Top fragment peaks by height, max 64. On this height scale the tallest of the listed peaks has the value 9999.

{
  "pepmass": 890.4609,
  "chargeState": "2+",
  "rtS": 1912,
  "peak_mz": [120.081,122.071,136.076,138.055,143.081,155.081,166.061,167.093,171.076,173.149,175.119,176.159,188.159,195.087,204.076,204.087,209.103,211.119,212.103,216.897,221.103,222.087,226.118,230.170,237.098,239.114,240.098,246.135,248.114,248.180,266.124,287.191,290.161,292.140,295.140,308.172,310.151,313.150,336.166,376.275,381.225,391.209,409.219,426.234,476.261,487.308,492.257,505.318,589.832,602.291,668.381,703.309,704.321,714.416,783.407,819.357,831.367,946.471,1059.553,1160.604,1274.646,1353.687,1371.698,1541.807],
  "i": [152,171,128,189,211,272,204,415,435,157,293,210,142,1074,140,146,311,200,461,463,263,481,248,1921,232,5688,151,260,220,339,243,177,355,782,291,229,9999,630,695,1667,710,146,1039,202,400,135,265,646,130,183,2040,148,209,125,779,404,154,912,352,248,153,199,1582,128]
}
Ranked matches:
- THAVPNTLYDYEK(tmt) [firm, 99%]
Modified residues: a TMT 6/10/11-plex tag on K13 | Molecular formula: C78[13C]4H123N18[15N]O25 | Calculated monoisotopic mass: 1778.9042 Da | Protein match: Hemocyanin type 2 (A0A7R6MNQ8) | Residues: 2320-2332 | Observed mass: 1778.907 Da | Order not fixed by the main ion series: T1-H2
Peak labels: 136.076 immonium Y, 209.103 internal HA, 211.119 a2, 212.103 internal PN, 221.103 b2-H2O, 230.170 intact tag, 239.114 b2, 292.140 b3-H2O, 295.140 internal PNT-H2O, 308.172 internal HAV, 310.151 b3, 313.150 internal PNT, 376.275 y1, 381.225 a4, 391.209 b4-H2O, 409.219 b4, 426.234 internal PNTL, 487.308 y2-H2O, 505.318 y2, 668.381 y3, 704.321 internal PNTLYD, 783.407 y4, 946.471 y5, 1059.553 y6, 1160.604 y7, 1274.646 y8, 1353.687 y9-H2O, 1371.698 y9, 1541.807 y11

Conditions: Taxonomy: Haliotis discus hannai. Conditions of this sample: run type: fraction series; material: cerebral ganglion; time of day: 00:00 (group D) and 12:00 (group L) mixed in TMT set. Enzyme used for proteolysis: trypsin. Fragmentation: HCD; instrument: LTQ FT.